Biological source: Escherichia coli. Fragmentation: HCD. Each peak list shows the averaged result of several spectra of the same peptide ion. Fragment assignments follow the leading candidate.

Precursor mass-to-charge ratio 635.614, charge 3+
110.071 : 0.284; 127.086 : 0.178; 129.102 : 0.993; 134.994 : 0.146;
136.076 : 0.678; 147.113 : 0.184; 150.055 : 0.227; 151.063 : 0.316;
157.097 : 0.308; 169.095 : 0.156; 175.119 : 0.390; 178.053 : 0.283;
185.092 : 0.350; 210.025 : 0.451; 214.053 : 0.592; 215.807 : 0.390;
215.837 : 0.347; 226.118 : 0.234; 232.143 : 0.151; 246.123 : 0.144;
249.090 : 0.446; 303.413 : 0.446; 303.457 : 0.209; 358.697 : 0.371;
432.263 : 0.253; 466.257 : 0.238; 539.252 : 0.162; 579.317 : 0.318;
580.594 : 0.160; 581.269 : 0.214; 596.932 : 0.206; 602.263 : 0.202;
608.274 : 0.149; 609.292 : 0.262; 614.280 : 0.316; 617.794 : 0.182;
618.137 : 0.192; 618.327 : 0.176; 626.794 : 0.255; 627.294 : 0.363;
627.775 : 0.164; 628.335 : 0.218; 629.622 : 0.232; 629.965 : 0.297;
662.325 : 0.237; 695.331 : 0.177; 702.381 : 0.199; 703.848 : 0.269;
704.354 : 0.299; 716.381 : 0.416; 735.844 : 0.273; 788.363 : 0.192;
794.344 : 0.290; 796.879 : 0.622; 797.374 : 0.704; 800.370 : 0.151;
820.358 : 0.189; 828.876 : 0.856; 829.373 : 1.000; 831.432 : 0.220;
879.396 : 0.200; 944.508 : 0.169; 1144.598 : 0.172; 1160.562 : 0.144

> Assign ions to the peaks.
- y1, 175.12
- y2, 232.14
- y4, 432.26
- y5, 579.32
- y6, 716.38
- y6++, 358.70
- y8++, 466.26
- y10, 1160.56
- y11++, 662.33
- y12++, 735.84
- y13++, 800.37
- y14++, 828.88
- b2, 249.09
- y12-CH4SO++, 703.85
- y14-CH4SO++, 796.88
- y14-NH3++, 820.36
- b2-CH4SO, 185.09
- p-CH4SO+++, 614.28
- p-H2O+++, 629.62
- imm(H), 110.07
- imm(Y), 136.08
- p-H2O+++ isotope, 629.97
- y12-CH4SO++ isotope, 704.35
- y14-CH4SO++ isotope, 797.37
- y14++ isotope, 829.37

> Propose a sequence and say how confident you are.
- TM(+15.99)GEM(+15.99)YNDSKHFSIGR 99%

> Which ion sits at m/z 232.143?
m/z 232.143 represents y2, namely the last 2 residues (GR), charge 1+.